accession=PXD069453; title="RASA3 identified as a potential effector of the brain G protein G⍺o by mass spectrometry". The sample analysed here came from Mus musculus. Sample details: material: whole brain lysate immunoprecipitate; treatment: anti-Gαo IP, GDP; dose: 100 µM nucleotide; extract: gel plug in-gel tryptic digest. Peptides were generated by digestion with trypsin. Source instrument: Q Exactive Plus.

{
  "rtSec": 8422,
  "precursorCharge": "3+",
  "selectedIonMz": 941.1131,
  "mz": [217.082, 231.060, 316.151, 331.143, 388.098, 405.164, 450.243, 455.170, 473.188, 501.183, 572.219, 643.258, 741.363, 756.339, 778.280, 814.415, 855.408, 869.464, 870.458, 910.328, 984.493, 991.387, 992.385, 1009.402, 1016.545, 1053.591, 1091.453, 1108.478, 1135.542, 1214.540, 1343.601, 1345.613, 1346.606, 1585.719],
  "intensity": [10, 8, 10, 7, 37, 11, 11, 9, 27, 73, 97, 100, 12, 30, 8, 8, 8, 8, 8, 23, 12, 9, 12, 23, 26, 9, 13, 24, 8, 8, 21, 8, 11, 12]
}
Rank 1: TSTDFSEVIKQELEDN(deam)DKYQQFR
Chance of being right: 90%
Lower-ranked matches: n/a
Formula: C122H185N31O46; Matched intensity: 15%; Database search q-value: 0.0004; Order not shown by the fragments: T1-D4, S6-Q11, E12-L13, D15-N16, Y19-Q20, Q21-R23
Peak assignments: 405.164 b4; 450.243 y3; 741.363 y5; 869.464 y6; 984.493 y7; 1135.542 y18(2+); 1214.540 y9; 1343.601 y10; 1585.719 y12